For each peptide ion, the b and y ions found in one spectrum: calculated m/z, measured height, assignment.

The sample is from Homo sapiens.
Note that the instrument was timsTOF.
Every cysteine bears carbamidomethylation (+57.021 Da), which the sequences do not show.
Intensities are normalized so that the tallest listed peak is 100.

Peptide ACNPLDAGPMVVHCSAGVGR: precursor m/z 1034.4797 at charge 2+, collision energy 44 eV
232.140	100	y2
346.118	61	b3
443.171	96	b4
671.282	42	b6
706.330	48	y7
742.319	64	b7
843.389	45	y8
942.457	61	y9
1225.570	39	b12
1269.619	48	y12
1522.660	33	b14

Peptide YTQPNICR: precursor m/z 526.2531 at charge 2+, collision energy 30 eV
265.118	1	b2
335.150	9	y2
393.177	2	b3
448.234	1	y3
490.230	1	b4
562.277	10	y4
604.273	2	b5
659.329	100	y5
787.388	19	y6
888.436	8	y7

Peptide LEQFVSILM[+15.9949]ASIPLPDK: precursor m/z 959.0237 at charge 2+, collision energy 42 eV
243.134	39	b2
359.193	70	y3
371.193	39	b3
472.277	13	y4
518.261	78	b4
569.329	100	y5
617.329	64	b5
682.413	50	y6
704.361	45	b6
769.445	27	y7
817.445	26	b7
840.483	68	y8
930.529	21	b8
987.518	22	y9
1077.565	23	b9
1100.602	52	y10
1148.602	39	b10
1213.686	13	y11
1235.634	52	b11
1300.718	46	y12
1348.718	18	b12
1399.786	51	y13

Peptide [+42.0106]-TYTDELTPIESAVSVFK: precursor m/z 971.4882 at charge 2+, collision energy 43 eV
307.129	77	b2
408.177	47	b3
523.203	61	b4
652.246	100	b5
737.419	85	y7
765.330	65	b6
866.378	32	b7
963.431	82	b8
1076.599	61	y10
1177.646	39	y11
1205.557	71	b10
1290.730	52	y12

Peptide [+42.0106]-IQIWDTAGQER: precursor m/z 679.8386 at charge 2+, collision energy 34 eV
284.160	12	b2
397.245	93	b3
432.220	24	y3
489.242	43	y4
560.279	27	y5
583.324	41	b4
661.326	100	y6
698.351	12	b5
776.353	25	y7
799.398	32	b6
962.433	59	y8
1075.517	35	y9
1203.575	22	y10

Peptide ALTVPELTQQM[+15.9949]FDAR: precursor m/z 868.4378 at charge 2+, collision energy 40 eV
246.156	55	y2
286.176	55	b3
361.183	50	y3
385.245	66	b4
508.251	64	y4
611.340	83	b6
655.287	34	y5
724.424	26	b7
783.345	36	y6
911.404	35	y7
1012.452	37	y8
1125.536	100	y9
1254.578	17	y10
1351.631	52	y11
1450.699	37	y12
1551.747	17	y13

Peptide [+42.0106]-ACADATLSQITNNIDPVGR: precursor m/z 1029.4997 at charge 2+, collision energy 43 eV
232.140	60	y2
428.262	90	y4
460.150	34	b4
531.187	100	b5
543.289	46	y5
632.234	18	b6
656.373	82	y6
745.319	54	b7
832.351	67	b8
884.458	27	y8
960.409	22	b9
985.506	61	y9
1073.493	24	b10
1098.590	30	y10
1226.649	33	y11
1313.681	54	y12
1426.765	57	y13
1515.711	47	b14
1630.738	48	b15

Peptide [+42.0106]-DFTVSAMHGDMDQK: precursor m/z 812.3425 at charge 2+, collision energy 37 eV
275.171	33	y2
305.113	69	b2
406.161	100	b3
505.229	90	b4
521.239	38	y4
592.261	69	b5
636.266	43	y5
693.287	90	y6
830.346	46	y7
931.398	27	b8
961.387	69	y8
1032.424	28	y9
1103.446	36	b10
1119.456	22	y10
1218.524	51	y11
1319.572	35	y12
1349.514	50	b12
1477.572	30	b13

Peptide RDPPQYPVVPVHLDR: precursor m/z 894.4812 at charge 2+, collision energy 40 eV
369.188	100	b3
594.299	83	b5
835.478	67	y7
1031.600	73	y9
1248.674	80	b11
1516.827	71	y13

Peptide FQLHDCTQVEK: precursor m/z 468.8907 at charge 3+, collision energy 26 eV
252.145	42	y4^2+
263.642	86	b4^2+
276.134	34	b2
321.156	97	b5^2+
440.197	63	y7^2+
503.282	32	y4
508.727	49	y8^2+
515.724	63	b8^2+
565.258	100	b9^2+
565.269	92	y9^2+
604.330	28	y5
629.298	83	y10^2+
641.304	28	b5
764.361	33	y6
801.335	16	b6
879.388	25	y7
1016.447	17	y8
1030.441	29	b8

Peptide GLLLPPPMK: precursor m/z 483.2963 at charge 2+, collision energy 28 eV
284.197	40	b3
375.206	25	y3
472.259	42	y4
569.312	100	y5
682.396	18	y6
795.480	26	y7

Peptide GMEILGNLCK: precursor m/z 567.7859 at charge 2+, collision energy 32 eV
307.143	77	y2
318.112	19	b3
420.228	50	y3
431.196	62	b4
534.270	65	y4
544.280	66	b5
591.292	73	y5
704.376	100	y6
817.460	24	y7
828.428	31	b8
946.503	38	y8

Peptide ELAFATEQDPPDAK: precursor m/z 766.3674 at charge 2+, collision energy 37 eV
461.239	47	b4
527.282	86	y5
532.277	60	b5
642.309	100	y6
762.367	100	b7
770.368	48	y7
899.411	52	y8
1000.458	37	y9
1005.452	44	b9
1071.495	51	y10
1289.601	48	y12
1314.585	45	b12